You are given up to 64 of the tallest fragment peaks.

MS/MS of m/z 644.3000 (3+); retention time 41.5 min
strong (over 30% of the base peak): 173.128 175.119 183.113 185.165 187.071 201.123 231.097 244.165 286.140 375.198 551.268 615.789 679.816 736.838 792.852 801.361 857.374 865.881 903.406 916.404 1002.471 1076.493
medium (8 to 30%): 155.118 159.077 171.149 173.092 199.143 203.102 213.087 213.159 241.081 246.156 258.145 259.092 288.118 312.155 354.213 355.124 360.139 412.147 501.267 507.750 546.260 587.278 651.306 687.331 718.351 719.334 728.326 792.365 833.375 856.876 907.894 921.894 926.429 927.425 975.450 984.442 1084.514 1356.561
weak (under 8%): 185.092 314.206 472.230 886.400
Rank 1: VTEENGAESAAERPDAER
How sure: 90%
PTMs: none
Theoretical neutral mass: 1929.8664 Da
Mass error: +6.1 ppm
Matched intensity: 65%
Bond coverage: 13 of 17
Source protein: ABC transporter, ATP-binding/permease protein (SPO1995, Q5LRX6)
Taxon: Ruegeria pomeroyi
Measured neutral mass: 1929.878 Da
Residues whose order the peaks leave open: A11-R13, P14-D15, A16-E17
Peak labels: 159.077 internal SA, 173.128 a2, 175.119 y1, 183.113 b2-H2O, 185.092 internal PD-CO, 201.123 b2, 203.102 internal TE-CO, 213.087 internal PD, 231.097 internal TE, 241.081 internal EE-H2O, 259.092 internal EE, 288.118 internal AES, 312.155 b3-H2O, 360.139 internal TEE, 375.198 y3, 472.230 y8^2, 507.750 y9^2, 551.268 y10^2, 587.278 y5, 615.789 y11^2, 651.306 y12^2, 679.816 y13^2, 728.326 y14-NH3^2, 736.838 y14^2, 792.852 y15-NH3^2, 801.361 y15^2, 856.876 y16-H2O^2, 857.374 y16-NH3^2, 865.881 y16^2, 907.894 y17-NH3^2, 916.404 y17^2, 926.429 y8-NH3, 927.425 y8-NH3 M+1
Probable second peptide in the scan: GEVVTDADEQPK, 2+, precursor 644.31. Ions: 187.071 b2, 244.165 y2, 286.140 b3, 501.267 y4, 687.331 y6, 903.406 y8, 1002.471 y9

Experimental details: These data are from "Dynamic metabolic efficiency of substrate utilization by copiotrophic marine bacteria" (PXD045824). The study covers Alteromonas macleodii and Ruegeria pomeroyi DSS-3. Sample conditions: strain: DSS-3; material: cells; medium: acetate. Enzymatic digestion was performed using trypsin. The experiment used Orbitrap Fusion as its mass spectrometer.